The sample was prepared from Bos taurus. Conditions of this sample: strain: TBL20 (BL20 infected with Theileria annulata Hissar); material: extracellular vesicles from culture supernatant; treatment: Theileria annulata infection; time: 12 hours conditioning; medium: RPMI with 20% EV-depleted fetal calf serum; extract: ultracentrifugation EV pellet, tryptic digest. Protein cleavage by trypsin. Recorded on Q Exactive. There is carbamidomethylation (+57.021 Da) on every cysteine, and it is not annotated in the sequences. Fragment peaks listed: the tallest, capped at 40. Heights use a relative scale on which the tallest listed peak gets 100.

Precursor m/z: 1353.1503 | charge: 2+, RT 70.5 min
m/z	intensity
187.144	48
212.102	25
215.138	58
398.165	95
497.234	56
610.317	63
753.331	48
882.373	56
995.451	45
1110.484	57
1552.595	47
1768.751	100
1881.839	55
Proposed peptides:
1) TILPNGEVIADTEELDIENCFANK (90%)
PTMs: only the fixed ones | Formula: C116H185N29O43S | Theoretical neutral mass: 2704.2902 Da | Precursor mass error: -1.5 ppm | Matched intensity: 94% | Backbone bonds with an ion: 7 of 23 | Protein match: Pregnancy zone protein (LOC506828, F1MJK3)
Fragment ions:
  187.144 a2
  212.102 int. PN
  215.138 b2
  398.165 int. PNGE
  497.234 int. PNGEV
  610.317 int. PNGEVI
  753.331 y6
  882.373 y7
  995.451 y8
  1110.484 y9
  1768.751 y15
  1881.839 y16